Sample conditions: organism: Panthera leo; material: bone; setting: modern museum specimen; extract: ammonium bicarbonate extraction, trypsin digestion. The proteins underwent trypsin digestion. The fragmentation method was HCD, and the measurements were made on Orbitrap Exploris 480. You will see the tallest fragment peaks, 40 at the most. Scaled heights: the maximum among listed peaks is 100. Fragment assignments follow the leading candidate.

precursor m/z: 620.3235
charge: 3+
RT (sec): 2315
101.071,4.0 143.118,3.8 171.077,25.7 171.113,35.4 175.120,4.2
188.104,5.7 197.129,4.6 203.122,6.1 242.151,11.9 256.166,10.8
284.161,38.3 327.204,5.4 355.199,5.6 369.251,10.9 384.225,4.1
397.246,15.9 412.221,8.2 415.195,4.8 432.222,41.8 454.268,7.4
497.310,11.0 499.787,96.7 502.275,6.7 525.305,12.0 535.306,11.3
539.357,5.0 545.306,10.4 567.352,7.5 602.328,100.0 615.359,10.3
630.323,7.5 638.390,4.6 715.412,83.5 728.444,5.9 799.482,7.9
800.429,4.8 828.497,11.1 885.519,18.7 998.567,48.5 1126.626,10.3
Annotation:
175.120  y1
502.275  y4
615.359  y5
728.444  y6
799.482  y7
203.122  a2
384.225  internal AQAI
415.195  internal SQAQ
101.071  imm Q
Potential peptides:
1) MVSAQESQAQAILQQAR 90%
Mods: none
Elemental formula: C76H131N25O27S
Mass error: +6.4 ppm
Intensity explained: 7%
Cleavages seen: 5 of 16
Precursor neutral mass: 1857.949 Da
Order taken from the database: M1-Q10, Q14-A16